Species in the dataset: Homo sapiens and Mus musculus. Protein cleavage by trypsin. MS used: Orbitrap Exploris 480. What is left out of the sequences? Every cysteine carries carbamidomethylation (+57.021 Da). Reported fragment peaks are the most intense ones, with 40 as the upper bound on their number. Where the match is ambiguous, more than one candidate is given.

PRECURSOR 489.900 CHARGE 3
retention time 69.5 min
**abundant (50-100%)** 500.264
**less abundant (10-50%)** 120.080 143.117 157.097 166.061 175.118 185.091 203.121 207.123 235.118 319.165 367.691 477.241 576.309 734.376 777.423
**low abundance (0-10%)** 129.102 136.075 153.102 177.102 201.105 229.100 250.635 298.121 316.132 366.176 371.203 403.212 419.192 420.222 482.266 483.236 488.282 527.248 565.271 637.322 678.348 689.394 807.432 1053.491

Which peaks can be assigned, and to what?
| m/z | ion |
|---|---|
| 175.12 | y1 |
| 403.21 | y3 |
| 500.26 | y4 |
| 250.64 | y4 2+ |
| 637.32 | y5 |
| 319.17 | y5 2+ |
| 734.38 | y6 |
| 367.69 | y6 2+ |
| 1053.49 | y9 |
| 527.25 | y9 2+ |
| 185.09 | b2 |
| 316.13 | b3 |
| 483.24 | y4-NH3 |
| 298.12 | b3-H2O |
| 157.10 | a2 |
| 201.11 | int(PM-CO) |
| 207.12 | int(PH-CO) |
| 229.10 | int(PM) |
| 235.12 | int(PH) |
| 419.19 | int(VGFD) |
| 120.08 | immonium F |

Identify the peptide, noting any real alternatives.
SPMVGFDPHPPMR [high, 99%]

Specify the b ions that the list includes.
b2 and b3.

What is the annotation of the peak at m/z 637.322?
That peak, m/z 637.322, is y5: the last 5 residues (HPPMR), charge 1+.

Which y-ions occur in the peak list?
y1, y3, y4, y5, y6 and y9.

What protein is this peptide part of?
Isoform 3 of Transducin-like enhancer protein 3 (TLE3, Q04726-3, Homo sapiens), residues 410 to 422; it is shared, with other genes numbering 2.